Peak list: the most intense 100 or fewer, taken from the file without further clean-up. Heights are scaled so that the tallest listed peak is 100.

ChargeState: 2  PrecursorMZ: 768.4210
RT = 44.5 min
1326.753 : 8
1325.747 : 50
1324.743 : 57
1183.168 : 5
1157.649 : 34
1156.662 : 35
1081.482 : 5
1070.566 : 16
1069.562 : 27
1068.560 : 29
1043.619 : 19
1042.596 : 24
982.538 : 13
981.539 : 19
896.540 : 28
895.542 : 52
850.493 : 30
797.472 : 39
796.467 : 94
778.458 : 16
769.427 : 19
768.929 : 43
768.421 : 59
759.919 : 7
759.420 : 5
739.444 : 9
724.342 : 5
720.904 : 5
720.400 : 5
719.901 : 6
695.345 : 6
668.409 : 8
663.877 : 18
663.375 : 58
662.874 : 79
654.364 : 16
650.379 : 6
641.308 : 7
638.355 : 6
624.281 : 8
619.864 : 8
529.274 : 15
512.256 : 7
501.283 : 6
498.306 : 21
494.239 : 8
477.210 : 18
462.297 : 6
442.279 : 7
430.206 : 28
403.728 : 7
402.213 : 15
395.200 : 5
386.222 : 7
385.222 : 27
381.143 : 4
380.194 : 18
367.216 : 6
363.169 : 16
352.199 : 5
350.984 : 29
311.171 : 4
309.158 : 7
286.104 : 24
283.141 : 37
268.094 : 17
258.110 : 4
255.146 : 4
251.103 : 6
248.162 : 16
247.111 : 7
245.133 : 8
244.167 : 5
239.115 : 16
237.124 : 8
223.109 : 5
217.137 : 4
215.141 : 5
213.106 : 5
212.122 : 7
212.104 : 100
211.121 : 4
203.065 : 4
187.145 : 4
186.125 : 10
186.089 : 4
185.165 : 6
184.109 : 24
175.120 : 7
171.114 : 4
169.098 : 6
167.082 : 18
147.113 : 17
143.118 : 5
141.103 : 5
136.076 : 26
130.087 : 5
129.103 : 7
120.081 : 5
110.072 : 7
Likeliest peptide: PNPANFVGAGIIHTK [0.99]
Mods: none; Formula: C70H110N20O19; Calculated mass: 1534.8256 Da; Explained intensity: 67%; Cleavages seen: 13 of 14; Source protein: AP-2 complex subunit alpha-2 (AP2A2, O94973); Species: Homo sapiens
Fragment ions: 212.104 [b2] | 796.467 [y8] | 662.874 [y13²⁺] | 768.421 [parent²⁺] | 663.375 [y13²⁺ M+1] | 1324.743 [y13] | 895.542 [y9] | 1325.747 [y13 M+1] | 768.929 [parent²⁺ M+1] | 797.472 [y8 M+1] | 283.141 [int. NPA] | 1156.662 [y11] | 896.540 [y9 M+1] | 385.222 [y3] | 184.109 [a2] | 498.306 [y4] | 769.427 [parent²⁺ M+2] | 477.210 [b5-NH3] | 380.194 [b4] | 663.877 [y13²⁺ M+2] | 147.113 [y1] | 654.364 [y13-NH3²⁺] | 239.115 [int. HT] | 363.169 [b4-NH3] | 778.458 [y8-H2O] | 248.162 [y2] | 739.444 [y7] | 668.409 [y6] | 624.281 [b6-NH3] | 494.239 [b5] | 1326.753 [y13 M+2] | 386.222 [y3 M+1] | 641.308 [b6] | 129.103 [y1-H2O] | 110.072 [H immonium] | 309.158 [b3] | 759.919 [parent-NH3²⁺] | 719.901 [y14²⁺] | 169.098 [int. PA] | 130.087 [y1-NH3] | 143.118 [int. GI-CO] | 720.904 [y14²⁺ M+2] | 759.420 [parent-H2O²⁺] | 213.106 [b2 M+1] | 141.103 [int. PA-CO] | 120.081 [F immonium] | 720.400 [y14²⁺ M+1] | 352.199 [a4] | 171.114 [int. GI] | 186.089 [int. AN] | 211.121 [int. HT-CO]

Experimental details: Species of origin: Homo sapiens. Tandem mass spectra were obtained by HCD.